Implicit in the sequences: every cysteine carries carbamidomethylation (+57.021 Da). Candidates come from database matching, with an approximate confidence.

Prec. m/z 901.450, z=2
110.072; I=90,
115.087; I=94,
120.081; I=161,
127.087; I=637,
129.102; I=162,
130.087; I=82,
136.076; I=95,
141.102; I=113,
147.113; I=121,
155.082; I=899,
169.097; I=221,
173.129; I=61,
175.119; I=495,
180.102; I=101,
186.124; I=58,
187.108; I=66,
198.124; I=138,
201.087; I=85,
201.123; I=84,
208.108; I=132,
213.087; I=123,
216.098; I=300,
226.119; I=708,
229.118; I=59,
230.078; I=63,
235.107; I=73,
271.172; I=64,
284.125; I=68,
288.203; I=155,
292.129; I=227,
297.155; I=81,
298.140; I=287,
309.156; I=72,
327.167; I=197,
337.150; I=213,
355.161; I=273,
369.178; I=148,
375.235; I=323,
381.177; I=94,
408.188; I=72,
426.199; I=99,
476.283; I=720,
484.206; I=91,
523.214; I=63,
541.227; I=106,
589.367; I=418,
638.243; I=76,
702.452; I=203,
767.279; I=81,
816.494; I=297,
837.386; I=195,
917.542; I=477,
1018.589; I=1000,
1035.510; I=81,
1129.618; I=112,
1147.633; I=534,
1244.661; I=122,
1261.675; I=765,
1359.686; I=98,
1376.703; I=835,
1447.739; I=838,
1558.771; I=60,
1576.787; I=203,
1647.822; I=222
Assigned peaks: 127.087 = a2; 141.102 = internal-PA-CO; 155.082 = b2; 169.097 = internal-PA; 173.129 = internal-SI-CO; 175.119 = y1; 198.124 = a3; 201.087 = internal-AE; 201.123 = internal-SI; 208.108 = b3-H2O; 216.098 = internal-TN; 226.119 = b3; 230.078 = internal-DN; 288.203 = y2; 298.140 = internal-PAE; 327.167 = a4; 337.150 = b4-H2O; 355.161 = b4; 369.178 = internal-PAEA; 375.235 = y3; 408.188 = b5-H2O; 426.199 = b5; 476.283 = y4; 484.206 = internal-PAEAD; 523.214 = b6-H2O; 541.227 = b6; 589.367 = y5; 638.243 = b7-NH3; 702.452 = y6; 767.279 = b8-NH3; 816.494 = y7; 917.542 = y8; 1018.589 = y9; 1129.618 = y10-H2O; 1147.633 = y10; 1261.675 = y11; 1359.686 = y12-NH3; 1376.703 = y12; 1447.739 = y13; 1558.771 = y14-H2O; 1576.787 = y14; 1647.822 = y15
Possible sequences: {"GPAEADNETTNLITSIR": "very high, 99%"}
Mods: none | Chemical formula: C74H124N22O30 | Explained intensity: 85% | Stretches of unproven order: G1-P2

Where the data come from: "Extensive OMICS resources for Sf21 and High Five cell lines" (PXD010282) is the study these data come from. Organisms in this study: Spodoptera frugiperda and Trichoplusia ni. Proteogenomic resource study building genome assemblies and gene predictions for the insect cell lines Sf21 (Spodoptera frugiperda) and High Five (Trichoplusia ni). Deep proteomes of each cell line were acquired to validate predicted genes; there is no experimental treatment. The sample: strain: Sf21; material: cells; extract: tryptic peptides, high pH reversed-phase prefractionated; method: MaxQuant Andromeda peak list, HCD FTMS. Proteins were digested with trypsin. Fragment peaks have been charge-reduced to 1+ wherever their charge could be determined.